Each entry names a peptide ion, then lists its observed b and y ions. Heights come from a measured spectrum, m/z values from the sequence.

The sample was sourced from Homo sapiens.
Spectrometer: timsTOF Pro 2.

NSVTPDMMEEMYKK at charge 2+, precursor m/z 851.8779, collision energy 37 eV
301.151; I=0.31 b3
402.198; I=1.00 b4
438.271; I=0.43 y3
569.312; I=0.50 y4
698.354; I=0.11 y5
827.397; I=0.07 y6
958.437; I=0.26 y7
1005.402; I=0.33 b9
1089.478; I=0.40 y8
1204.505; I=0.21 y9
1301.557; I=0.14 y10
1402.605; I=0.20 y11

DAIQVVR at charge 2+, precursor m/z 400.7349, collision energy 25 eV
274.187; I=0.43 y2
300.155; I=0.05 b3
373.256; I=0.12 y3
428.214; I=0.11 b4
501.314; I=1.00 y4
527.282; I=0.06 b5
614.398; I=0.36 y5
685.436; I=0.08 y6

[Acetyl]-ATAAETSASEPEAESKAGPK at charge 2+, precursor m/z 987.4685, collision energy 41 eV
215.103; I=0.77 b2
244.166; I=0.74 y2
286.140; I=0.54 b3
357.177; I=0.52 b4
486.219; I=0.62 b5
587.267; I=0.65 b6
587.351; I=0.59 y6
787.431; I=1.00 y8
832.368; I=0.77 b9
1013.526; I=0.54 y10
1142.569; I=0.35 y11
1229.601; I=0.51 y12
1387.670; I=0.26 y14
1617.760; I=0.62 y16

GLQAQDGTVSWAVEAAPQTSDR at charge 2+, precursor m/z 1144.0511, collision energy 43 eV
377.178; I=0.11 y3
613.294; I=0.31 b6
703.337; I=0.26 y6
774.374; I=0.31 y7
845.411; I=0.24 y8
870.432; I=0.33 b9
974.454; I=0.18 y9
1073.522; I=0.05 y10
1143.543; I=0.32 b11
1144.559; I=1.00 y11
1214.580; I=0.23 b12
1313.648; I=0.18 b13
1330.639; I=0.06 y12
1417.671; I=0.16 y13
1442.691; I=0.29 b14

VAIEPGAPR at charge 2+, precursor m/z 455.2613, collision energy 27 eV
272.172; I=0.06 y2
284.197; I=0.09 b3
343.209; I=0.02 y3
400.230; I=0.13 y4
413.239; I=0.10 b4
497.283; I=1.00 y5
510.292; I=0.06 b5
567.314; I=0.01 b6
626.326; I=0.43 y6
638.351; I=0.02 b7
739.410; I=0.28 y7
810.447; I=0.26 y8